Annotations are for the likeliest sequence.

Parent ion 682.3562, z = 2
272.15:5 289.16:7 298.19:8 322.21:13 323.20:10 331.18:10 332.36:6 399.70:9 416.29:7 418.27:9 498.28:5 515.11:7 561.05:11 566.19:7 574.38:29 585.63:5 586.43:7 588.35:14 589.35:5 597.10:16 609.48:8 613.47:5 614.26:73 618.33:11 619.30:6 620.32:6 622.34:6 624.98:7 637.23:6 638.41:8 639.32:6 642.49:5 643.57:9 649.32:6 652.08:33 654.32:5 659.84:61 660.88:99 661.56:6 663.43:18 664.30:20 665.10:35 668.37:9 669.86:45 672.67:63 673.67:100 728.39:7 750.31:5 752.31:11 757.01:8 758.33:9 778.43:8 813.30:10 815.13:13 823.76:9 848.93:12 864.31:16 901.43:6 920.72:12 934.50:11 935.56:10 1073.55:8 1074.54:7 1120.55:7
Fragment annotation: none
Top candidate: not identified
Observed mass: 1362.698 Da

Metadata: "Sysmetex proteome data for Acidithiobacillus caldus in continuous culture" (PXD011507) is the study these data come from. Species: Acidithiobacillus caldus. Experimental condition: strain: DSM 8584; genome: GCF_000175575.2; setting: axenic continuous culture, 38 °C; medium: Mackintosh basal salt medium with 5 mM potassium tetrathionate, pH 2.0. Proteins were subjected to digestion with trypsin. Instrument and fragmentation method: LTQ Orbitrap Elite, CID. Fragment tolerance: 0.5 m/z.